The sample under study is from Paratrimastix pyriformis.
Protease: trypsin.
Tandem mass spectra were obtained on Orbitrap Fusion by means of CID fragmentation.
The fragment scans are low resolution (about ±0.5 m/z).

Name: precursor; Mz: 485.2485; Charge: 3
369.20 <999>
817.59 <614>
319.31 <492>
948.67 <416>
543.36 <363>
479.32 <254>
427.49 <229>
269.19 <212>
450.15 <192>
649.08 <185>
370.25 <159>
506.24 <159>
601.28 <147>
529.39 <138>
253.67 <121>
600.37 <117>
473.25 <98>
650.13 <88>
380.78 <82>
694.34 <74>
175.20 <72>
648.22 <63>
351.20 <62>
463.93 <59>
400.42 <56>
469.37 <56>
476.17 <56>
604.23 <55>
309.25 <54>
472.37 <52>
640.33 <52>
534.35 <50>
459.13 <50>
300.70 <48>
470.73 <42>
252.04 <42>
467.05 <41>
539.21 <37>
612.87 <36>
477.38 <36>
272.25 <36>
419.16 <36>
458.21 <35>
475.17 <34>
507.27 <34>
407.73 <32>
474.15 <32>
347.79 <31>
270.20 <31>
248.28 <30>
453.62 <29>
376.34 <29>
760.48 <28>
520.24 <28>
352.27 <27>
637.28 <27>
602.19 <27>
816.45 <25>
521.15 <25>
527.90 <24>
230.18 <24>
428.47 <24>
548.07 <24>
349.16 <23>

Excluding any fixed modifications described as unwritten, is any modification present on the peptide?
Yes, modified as follows: a TMT 6/10/11-plex tag on the N-terminus.

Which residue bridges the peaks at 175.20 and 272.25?
The gap comes to 97.05. The residue that fits is proline (P), residue mass 97.05.

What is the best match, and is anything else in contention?
[+229.1629]-EIETDMHPPR - 0.99

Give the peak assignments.
175.20 y1, 272.25 y2, 369.20 y3, 506.24 y4, 253.67 y4^2, 637.28 y5, 319.31 y5^2, 427.49 y7^2, 472.37 b2, 601.28 b3, 817.59 b5, 948.67 b6, 543.36 b7^2, 640.33 b9^2, 479.32 p-H2O^3, 370.25 y3 iso1, 507.27 y4 iso1, 602.19 b3 iso1

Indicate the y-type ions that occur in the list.
y1, y2, y3, y4, y5 and y7.

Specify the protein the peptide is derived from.
Pyrophosphate:fructose 6-phosphate phosphotransferase (PAPYR_7759, A0ABQ8UHM6), residues 15 to 24.

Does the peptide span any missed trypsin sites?
No site was missed.